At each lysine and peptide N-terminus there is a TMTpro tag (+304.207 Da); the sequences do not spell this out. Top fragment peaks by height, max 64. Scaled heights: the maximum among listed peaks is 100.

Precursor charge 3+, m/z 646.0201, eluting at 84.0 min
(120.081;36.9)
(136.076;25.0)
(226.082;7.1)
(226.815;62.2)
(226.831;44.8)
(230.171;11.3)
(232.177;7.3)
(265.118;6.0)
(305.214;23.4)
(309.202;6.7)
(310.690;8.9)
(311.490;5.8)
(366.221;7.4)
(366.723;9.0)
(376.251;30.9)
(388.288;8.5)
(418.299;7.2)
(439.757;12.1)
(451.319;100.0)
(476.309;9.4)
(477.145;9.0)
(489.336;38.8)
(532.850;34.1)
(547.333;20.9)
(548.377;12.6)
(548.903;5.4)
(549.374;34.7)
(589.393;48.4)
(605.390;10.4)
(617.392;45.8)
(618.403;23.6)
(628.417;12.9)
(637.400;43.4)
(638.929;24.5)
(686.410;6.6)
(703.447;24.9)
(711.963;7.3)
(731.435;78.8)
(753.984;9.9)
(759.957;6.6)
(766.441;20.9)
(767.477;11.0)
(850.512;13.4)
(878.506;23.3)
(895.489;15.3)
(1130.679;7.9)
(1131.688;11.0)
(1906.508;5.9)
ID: ALQNFYEEWK
Confidence: 99%
PTMs: only the fixed ones
Molecular formula: C79[13C]14H136N16[15N]4O24
Monoisotopic mass: 1935.0387 Da
Error: -0.1 ppm
Protein: Aminopeptidase N (pepN, Q6MK88)
Residues: 734-743
Organism: Bdellovibrio bacteriovorus
Neutral mass: 1935.038 Da
Residues whose order the peaks leave open: none
Assignments:
120.081: immonium F
136.076: immonium Y
305.214: tag ion
310.690: y2-NH3++
376.251: b1
451.319: y1
489.336: b2
589.393: a3
617.392: b3
637.400: y2
731.435: b4
766.441: y3
850.512: a5
878.506: b5
895.489: y4

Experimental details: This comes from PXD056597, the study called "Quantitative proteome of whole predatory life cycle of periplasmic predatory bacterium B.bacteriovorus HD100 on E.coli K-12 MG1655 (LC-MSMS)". organism=Bdellovibrio bacteriovorus HD100. Sample details: strain: HD100 and K-12 MG1655; material: cell pellet; genotype: wild type; medium: Ca/HEPES buffer. For digestion, trypsin was used. The experiment used Orbitrap Fusion Lumos as its mass spectrometer.